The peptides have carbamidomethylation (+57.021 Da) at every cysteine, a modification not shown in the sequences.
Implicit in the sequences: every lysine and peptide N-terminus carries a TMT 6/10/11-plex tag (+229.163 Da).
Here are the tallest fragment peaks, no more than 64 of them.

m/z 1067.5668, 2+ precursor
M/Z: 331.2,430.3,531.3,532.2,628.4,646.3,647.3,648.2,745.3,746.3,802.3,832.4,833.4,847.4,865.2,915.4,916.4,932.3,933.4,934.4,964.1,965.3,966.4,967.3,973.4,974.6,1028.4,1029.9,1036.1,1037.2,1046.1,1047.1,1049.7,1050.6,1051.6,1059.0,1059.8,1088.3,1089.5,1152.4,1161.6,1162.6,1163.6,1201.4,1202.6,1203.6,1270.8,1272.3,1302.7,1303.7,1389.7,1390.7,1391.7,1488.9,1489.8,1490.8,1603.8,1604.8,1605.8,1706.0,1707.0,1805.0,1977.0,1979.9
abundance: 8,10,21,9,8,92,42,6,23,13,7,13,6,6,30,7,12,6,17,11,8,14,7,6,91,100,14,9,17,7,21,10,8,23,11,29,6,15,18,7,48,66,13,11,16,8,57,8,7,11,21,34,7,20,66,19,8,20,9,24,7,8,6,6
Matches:
- TVTDVSTIDGNAAELVSGR (prob. 99%)
Modified residues: only the fixed ones; Elemental formula: C86[13C]4H153N24[15N]O34; Calculated mass: 2133.1116 Da; Precursor error: +3.5 ppm; Matched intensity: 41%; Bonds covered: 9 of 18; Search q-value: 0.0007; Measured neutral mass: 2133.119 Da
Identified fragments:
* 916.4 = y9
* 973.4 = y10
* 1088.3 = y11
* 1201.4 = y12
* 1302.7 = y13
* 1389.7 = y14
* 1488.9 = y15
* 331.2 = b1
* 430.3 = b2
* 646.3 = b4
* 745.3 = b5
* 832.4 = b6
* 933.4 = b7
* 1161.6 = b9
* 628.4 = b4-H2O
* 915.4 = b7-H2O
* 1028.4 = b8-H2O
* 531.3 = y5 or b3
* 1603.8 = y16 or b14
* 647.3 = b4 M+1
* 746.3 = b5 M+1
* 833.4 = b6 M+1
* 934.4 = b7 M+1

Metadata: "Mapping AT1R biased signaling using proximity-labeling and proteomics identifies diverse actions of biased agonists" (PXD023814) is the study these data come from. The sample derives from Homo sapiens. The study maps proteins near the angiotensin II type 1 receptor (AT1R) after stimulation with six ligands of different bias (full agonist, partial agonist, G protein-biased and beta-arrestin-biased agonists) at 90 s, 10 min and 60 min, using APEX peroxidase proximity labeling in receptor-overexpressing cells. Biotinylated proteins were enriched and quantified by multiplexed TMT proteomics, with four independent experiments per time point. The sample: material: cells (streptavidin-enriched proximity-labeled proteins); genotype: doxycycline-inducible AT1R-APEX overexpression; extract: biotin-streptavidin enrichment; method: TMT multiplexed labeling, Orbitrap. Protein digestion was performed with trypsin. How were the ions fragmented? By CID. Expect fragment mass errors of up to 0.5 m/z.